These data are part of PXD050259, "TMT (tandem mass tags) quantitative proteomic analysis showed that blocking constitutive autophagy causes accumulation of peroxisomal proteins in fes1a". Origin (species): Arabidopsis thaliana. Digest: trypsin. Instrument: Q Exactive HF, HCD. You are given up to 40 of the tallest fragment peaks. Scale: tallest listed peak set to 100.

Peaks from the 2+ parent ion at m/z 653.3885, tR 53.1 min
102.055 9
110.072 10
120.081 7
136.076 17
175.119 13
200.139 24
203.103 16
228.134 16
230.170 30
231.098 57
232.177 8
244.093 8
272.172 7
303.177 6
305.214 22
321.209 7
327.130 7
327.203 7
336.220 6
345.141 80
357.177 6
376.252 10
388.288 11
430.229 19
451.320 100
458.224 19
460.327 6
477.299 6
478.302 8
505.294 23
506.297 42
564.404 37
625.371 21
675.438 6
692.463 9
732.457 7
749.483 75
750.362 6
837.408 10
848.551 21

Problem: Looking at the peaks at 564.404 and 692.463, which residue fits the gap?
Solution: A gap of 128.059 fits glutamine (Q), residue mass 128.059.

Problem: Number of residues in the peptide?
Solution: 9 residues long.

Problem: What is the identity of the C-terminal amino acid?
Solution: Lysine (K).

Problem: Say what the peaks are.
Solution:
ion	m/z
y1	451.320
y2	564.404
y3	692.463
y4	749.483
y5	848.551
b2	231.098
b3	345.141
b4	458.224
y3-NH3	675.438
y4-NH3	732.457
b3-H2O	327.130
a2	203.103
a4	430.229
internal-NL-CO	200.139
internal-NL	228.134
internal-EN	244.093
internal-NLV	327.203
internal-ENL	357.177
immonium E	102.055
whole tag	305.214

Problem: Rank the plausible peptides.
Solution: TENLVGQLK[TMTpro]
Assignment confidence: 99%
Other contenders: none found

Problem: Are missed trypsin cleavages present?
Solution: Missed cleavages: none.

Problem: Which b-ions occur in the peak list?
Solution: b2, b3 and b4.